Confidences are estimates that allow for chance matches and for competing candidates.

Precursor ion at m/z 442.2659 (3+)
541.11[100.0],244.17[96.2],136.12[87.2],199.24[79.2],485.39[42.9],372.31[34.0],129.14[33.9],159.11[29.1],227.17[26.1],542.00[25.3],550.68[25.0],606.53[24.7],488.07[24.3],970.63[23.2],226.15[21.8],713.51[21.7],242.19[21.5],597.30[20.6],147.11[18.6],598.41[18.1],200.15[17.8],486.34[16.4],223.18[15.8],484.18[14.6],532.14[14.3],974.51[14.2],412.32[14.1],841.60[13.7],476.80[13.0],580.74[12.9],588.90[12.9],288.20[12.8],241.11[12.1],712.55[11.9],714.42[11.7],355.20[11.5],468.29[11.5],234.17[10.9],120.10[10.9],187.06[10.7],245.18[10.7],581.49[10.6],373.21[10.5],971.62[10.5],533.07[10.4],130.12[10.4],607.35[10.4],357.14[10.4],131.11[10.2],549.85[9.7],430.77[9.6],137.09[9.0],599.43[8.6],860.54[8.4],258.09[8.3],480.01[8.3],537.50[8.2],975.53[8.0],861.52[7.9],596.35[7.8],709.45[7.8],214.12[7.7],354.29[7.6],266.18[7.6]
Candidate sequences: {"ILQEENIIKPK": "99%"}
Monoisotopic mass: 1323.7762 Da
Precursor error: -0.2 ppm
Bonds covered: 9 of 10
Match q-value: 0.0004
Protein: Transcriptional regulator, MerR family (Ccel_0592, B8I749)
Protein positions: 72-82
Taxon: Ruminiclostridium cellulolyticum
Precursor neutral mass: 1323.776 Da
Residues whose order the peaks leave open: N6-I7
Ions assigned:
- y1+, 147.11
- y2+, 244.17
- y3+, 372.31
- y4+, 485.39
- y6+, 712.55
- y7+, 841.60
- y8+, 970.63
- y9++, 549.85
- y10++, 606.53
- b2+, 227.17
- b4+, 484.18
- y1-H2O+, 129.14
- y2-H2O+, 226.15
- y3-H2O+, 354.29
- b5-NH3+, 596.35
- b6-H2O+, 709.45
- a2+, 199.24
- y4-NH3+ or b8-H2O++, 468.29
- y3+ isotope, 373.21
- y4+ isotope, 486.34
- y8+ isotope, 971.62

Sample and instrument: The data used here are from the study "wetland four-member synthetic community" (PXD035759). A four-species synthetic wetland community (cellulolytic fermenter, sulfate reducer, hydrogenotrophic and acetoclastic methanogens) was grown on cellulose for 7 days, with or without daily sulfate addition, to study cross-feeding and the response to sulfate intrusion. The sample: organism: Ruminiclostridium cellulolyticum + Desulfovibrio vulgaris + Methanospirillum hungatei + Methanosaeta concilii; strain: H10 + Hildenborough + JF-1 + GP6; material: cells (quad-culture cell pellet); medium: modified VM medium with 10 g/L cellulose. enzyme=trypsin. The instrument in this experiment was LTQ Orbitrap Elite; ions were fragmented by HCD. Fragment masses are of low resolution, good to about 0.5 m/z.